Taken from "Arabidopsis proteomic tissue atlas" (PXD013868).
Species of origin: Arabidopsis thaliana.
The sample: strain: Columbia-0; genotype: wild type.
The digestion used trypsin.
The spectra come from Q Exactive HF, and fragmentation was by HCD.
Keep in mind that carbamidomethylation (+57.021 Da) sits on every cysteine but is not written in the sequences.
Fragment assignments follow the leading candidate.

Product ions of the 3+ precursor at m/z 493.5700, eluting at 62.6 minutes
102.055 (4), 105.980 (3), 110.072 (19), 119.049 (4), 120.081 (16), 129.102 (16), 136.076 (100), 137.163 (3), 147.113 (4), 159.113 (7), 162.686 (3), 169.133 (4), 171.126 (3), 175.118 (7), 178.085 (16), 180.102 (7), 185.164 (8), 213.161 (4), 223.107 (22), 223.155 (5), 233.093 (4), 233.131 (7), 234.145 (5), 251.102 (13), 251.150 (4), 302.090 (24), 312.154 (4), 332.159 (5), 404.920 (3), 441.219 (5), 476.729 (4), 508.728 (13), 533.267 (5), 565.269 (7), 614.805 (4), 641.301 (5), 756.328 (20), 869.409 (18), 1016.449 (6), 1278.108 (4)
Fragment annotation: 102.06 (imm. E), 110.07 (imm. H), 136.08 (imm. Y), 175.12 (y1), 185.16 (VI-CO internal), 213.16 (VI internal), 223.11 (a2), 233.09 (b2-H2O), 251.10 (b2), 312.15 (y5-H2O++), 332.16 (b3-H2O), 441.22 (y3), 476.73 (y8-CH4SO++), 508.73 (y8++), 533.27 (y9-CH4SO++), 565.27 (y9++), 614.81 (y10++), 641.30 (y5), 756.33 (y6), 869.41 (y7), 1016.45 (y8)
Top candidate: YSVIM(ox)LDEAHER [moderate, 65%]; alternatively YSVIM(ox)IDEAHER [very weak, 35%]
Measured neutral mass: 1477.688 Da